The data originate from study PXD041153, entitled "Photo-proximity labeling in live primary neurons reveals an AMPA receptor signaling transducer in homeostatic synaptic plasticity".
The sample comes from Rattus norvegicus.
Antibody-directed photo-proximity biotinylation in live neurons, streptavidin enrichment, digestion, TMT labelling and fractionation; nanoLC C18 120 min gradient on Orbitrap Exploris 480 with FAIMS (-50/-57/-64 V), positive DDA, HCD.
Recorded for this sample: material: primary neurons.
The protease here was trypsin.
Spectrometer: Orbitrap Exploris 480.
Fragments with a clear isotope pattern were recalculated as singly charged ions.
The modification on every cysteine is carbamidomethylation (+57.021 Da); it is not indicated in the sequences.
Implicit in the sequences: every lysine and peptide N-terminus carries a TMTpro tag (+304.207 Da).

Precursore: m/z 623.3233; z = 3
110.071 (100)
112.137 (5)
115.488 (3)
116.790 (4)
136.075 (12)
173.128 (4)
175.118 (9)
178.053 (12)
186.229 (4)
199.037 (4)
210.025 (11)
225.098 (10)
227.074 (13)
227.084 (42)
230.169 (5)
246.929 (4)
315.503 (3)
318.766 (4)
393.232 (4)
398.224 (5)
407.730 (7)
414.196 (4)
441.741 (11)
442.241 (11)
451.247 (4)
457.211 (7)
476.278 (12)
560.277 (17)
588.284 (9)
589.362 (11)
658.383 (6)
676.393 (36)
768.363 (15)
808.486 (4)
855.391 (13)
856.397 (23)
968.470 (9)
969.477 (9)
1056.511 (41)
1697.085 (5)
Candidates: {"NGLSHSLSGFSQSSR": "99%"}
Modifications: only the fixed ones | Theoretical neutral mass: 1866.9509 Da | Explained intensity: 50% | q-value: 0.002 | Order not fixed by the main ion series: N1-G2, H5-S6, G9-S14
Peak annotations:
- imm(H), 110.071
- b4+, 676.393
- y7+, 768.363
- y8+, 855.391
- b2+, 476.278
- b3+, 589.362
- b6-H2O++ 13C, 442.241
- b6-H2O++, 441.741
- SH internal, 225.098
- y9+ 13C, 969.477
- y1+, 175.118
- y9+, 968.470
- b4-H2O+, 658.383
- b5-H2O++, 398.224